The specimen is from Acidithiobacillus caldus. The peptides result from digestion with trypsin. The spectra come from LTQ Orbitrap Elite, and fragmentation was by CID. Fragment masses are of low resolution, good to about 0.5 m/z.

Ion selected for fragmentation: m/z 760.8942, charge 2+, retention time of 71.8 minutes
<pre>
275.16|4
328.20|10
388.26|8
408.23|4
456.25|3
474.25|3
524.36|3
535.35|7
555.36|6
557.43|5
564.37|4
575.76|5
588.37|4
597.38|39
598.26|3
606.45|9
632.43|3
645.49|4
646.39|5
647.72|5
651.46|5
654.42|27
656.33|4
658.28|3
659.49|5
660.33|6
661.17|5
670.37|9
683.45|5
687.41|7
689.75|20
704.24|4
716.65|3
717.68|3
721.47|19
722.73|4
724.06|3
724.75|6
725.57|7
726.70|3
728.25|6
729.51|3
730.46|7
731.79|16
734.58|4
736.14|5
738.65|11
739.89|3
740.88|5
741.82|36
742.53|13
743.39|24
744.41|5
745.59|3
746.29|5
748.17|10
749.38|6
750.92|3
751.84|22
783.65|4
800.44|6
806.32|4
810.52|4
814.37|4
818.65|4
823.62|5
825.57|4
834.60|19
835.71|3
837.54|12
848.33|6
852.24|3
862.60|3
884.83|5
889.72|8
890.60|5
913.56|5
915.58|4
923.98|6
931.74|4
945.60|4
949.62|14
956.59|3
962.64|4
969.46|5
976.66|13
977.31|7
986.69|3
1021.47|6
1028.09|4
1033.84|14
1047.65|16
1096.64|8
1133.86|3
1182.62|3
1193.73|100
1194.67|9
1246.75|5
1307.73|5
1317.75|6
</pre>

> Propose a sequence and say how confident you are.
AAANPFDLDAFLAGK 99%

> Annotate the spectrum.
m/z 275.16: y3
m/z 328.20: b4
m/z 388.26: y4
m/z 408.23: b5-17
m/z 535.35: y5
m/z 555.36: b6-17
m/z 597.38: y11^2
m/z 606.45: y6
m/z 654.42: y12^2
m/z 670.37: b7-17
m/z 687.41: b7
m/z 721.47: y7
m/z 751.84: parent-18^2
m/z 800.44: b8
m/z 834.60: y8
m/z 835.71: y8 13C
m/z 915.58: b9
m/z 949.62: y9
m/z 969.46: b10-17
m/z 1096.64: y10
m/z 1193.73: y11
m/z 1194.67: y11 13C
m/z 1246.75: b12
m/z 1307.73: y12
m/z 1317.75: b13